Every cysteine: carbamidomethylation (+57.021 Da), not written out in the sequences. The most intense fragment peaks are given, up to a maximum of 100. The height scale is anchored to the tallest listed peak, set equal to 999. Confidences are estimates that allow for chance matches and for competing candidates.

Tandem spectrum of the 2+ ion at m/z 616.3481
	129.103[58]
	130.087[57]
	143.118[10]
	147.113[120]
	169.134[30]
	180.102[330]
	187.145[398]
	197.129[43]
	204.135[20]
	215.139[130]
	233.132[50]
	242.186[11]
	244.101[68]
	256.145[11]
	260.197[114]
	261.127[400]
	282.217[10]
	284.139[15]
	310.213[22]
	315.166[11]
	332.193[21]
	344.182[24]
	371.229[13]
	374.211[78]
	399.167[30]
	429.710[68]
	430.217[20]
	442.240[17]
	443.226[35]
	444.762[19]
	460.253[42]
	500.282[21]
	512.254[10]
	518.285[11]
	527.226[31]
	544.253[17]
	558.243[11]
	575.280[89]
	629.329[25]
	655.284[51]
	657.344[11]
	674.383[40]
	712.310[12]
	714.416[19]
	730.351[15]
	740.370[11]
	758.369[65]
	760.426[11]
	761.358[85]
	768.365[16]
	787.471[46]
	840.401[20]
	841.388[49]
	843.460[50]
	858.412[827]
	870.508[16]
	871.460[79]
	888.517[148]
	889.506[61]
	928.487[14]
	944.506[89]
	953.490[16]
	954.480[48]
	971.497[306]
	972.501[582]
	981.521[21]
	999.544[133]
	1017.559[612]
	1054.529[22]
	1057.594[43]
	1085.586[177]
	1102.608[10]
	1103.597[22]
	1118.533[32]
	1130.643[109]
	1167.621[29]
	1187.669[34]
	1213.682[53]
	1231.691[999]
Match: TLETLREEIK
Conf.: confident
Next best: none in contention
Modifications: none
Formula: C53H94N14O19
Explained intensity: 55%
Cleavages seen: 9 of 9
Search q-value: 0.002
From protein: S-adenosylmethionine synthase (LOC113500928, A0A7E5WAK9)
Residues: 222-231
Observed mass: 1230.682 Da
Residues the ladder does not order: none
Marked peaks: 147.11: y1 | 260.20: y2 | 518.29: y4 | 674.38: y5 | 787.47: y6 | 888.52: y7 | 444.76: y7²⁺ | 1017.56: y8 | 1130.64: y9 | 215.14: b2 | 344.18: b3 | 714.42: b6 | 843.46: b7 | 972.50: b8 | 1085.59: b9 | 129.10: y1-H2O | 130.09: y1-NH3 | 242.19: y2-H2O | 371.23: y3-H2O | 870.51: y7-H2O | 999.54: y8-H2O | 500.28: y8-H2O²⁺ | 197.13: b2-H2O | 187.15: a2 | 944.51: a8 | 1057.59: a9 | 1231.69: p

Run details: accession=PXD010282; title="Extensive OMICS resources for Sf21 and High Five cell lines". Organisms in this study: Spodoptera frugiperda and Trichoplusia ni. The sample: strain: High Five; material: cells; extract: tryptic peptides, high pH reversed-phase prefractionated; method: MaxQuant Andromeda peak list, HCD FTMS. The peptides result from digestion with trypsin. The software merged each recognised isotope cluster into one peak at charge 1.